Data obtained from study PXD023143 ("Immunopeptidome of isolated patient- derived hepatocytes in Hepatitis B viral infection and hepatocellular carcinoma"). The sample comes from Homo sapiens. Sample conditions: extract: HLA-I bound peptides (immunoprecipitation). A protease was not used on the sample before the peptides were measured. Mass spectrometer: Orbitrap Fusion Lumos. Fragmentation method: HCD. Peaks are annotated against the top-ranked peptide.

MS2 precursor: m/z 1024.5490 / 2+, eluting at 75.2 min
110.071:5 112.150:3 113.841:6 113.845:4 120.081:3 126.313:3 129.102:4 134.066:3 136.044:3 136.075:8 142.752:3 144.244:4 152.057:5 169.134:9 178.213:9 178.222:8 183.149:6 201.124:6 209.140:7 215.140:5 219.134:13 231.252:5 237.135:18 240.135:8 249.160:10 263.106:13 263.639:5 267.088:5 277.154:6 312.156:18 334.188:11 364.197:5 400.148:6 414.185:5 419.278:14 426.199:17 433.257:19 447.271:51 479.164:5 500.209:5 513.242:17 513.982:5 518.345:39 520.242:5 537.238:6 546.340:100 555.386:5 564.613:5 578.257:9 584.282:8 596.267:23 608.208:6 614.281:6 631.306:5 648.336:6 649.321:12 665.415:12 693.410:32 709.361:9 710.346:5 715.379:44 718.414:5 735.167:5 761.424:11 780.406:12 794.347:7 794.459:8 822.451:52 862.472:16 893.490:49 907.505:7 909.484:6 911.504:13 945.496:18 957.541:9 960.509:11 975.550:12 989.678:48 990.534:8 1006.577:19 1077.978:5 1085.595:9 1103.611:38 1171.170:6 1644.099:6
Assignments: y2 at 219.134, y9 at 945.496, b2 at 277.154, b4 at 520.242, b5 at 648.336, b6 at 761.424, b7 at 862.472, b8 at 975.550, b9 at 1103.611, y2-H2O at 201.124, b5-NH3 at 631.306, b8-H2O at 957.541, b9-H2O at 1085.595, a2 at 249.160, imm(Y) at 136.075
Potential peptides:
* IYDQKLTLQPVDNSTISL (0.99)
Modifications: none
Elemental formula: C91H150N22O31
Matched intensity: 16%
Backbone bonds with an ion: 8 of 17
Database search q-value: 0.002